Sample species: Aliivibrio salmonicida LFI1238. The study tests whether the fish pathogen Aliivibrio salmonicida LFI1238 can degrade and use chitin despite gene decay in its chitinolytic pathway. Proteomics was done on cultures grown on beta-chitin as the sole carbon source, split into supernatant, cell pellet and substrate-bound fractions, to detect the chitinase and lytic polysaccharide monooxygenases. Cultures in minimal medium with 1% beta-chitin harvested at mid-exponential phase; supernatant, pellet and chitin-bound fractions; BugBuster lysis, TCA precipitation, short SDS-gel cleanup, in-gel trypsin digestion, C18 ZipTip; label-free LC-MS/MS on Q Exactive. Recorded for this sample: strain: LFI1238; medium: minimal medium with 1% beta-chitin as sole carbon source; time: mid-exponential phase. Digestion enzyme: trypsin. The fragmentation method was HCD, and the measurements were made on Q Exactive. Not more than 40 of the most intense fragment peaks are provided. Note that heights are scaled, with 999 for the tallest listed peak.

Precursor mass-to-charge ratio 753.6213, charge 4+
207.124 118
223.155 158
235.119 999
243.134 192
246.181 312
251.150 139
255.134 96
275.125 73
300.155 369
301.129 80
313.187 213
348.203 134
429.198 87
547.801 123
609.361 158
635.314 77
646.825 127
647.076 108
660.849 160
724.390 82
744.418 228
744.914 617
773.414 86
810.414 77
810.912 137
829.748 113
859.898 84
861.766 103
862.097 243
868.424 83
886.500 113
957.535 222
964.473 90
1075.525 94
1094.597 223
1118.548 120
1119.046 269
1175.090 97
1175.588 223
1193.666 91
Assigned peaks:
y2: 246.181
y5: 609.361
y13++: 810.414
y19++: 1118.548
y20++: 1175.090
y22+++: 861.766
b3: 300.155
b4: 429.198
y13++ 13C: 810.912
y22+++ 13C: 862.097
y19++ 13C: 1119.046
y20++ 13C: 1175.588
Top candidate: DALEPHISAETLDYHHGKHHNTYVVK 90%
Modified residues: none
Formula: C134H199N39O41
Mass error: -4.1 ppm
Matched intensity: 31%
Backbone bonds with an ion: 7 of 25
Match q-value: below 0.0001
Source protein: Superoxide dismutase (sodB, B6ENP9)